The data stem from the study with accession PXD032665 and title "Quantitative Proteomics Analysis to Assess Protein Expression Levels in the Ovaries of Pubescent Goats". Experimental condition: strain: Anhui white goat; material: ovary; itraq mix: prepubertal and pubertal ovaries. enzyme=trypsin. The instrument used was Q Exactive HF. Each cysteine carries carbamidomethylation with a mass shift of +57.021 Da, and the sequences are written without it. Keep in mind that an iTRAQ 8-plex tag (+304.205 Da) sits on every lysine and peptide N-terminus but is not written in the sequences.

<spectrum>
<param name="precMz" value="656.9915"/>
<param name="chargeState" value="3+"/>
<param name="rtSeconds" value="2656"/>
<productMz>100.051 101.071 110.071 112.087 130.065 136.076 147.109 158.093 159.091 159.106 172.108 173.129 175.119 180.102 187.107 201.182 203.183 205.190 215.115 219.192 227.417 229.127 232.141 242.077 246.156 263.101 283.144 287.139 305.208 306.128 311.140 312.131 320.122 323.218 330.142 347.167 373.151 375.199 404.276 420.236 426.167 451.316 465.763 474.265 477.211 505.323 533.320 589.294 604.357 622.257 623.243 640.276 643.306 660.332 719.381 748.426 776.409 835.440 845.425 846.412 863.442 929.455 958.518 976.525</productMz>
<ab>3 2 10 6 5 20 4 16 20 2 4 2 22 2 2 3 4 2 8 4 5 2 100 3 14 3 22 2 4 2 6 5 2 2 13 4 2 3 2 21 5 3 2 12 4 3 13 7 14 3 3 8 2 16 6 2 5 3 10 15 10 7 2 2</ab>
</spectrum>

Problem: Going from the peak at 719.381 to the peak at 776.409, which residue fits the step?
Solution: The interval measures 57.028 and matches glycine (G), residue mass 57.021.

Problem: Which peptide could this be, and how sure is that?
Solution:
- DLAN(deam)GSIM(ox)WADVEAR 98%

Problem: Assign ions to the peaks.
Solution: 112.087 [immonium R-NH3]; 158.093 [y1-NH3]; 159.091 [immonium W]; 175.119 [y1]; 229.127 [y2-NH3]; 246.156 [y2]; 373.151 [int. WAD]; 375.199 [y3]; 420.236 [b1]; 474.265 [y4]; 505.323 [a2]; 533.320 [b2]; 589.294 [y5]; 604.357 [b3]; 643.306 [y6-NH3]; 660.332 [y6]; 719.381 [b4]; 776.409 [b5]; 845.425 [b6-H2O]; 846.412 [y7]; 863.442 [b6]; 958.518 [b7-H2O]; 976.525 [b7]

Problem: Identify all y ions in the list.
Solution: y1, y2, y3, y4, y5, y6 and y7.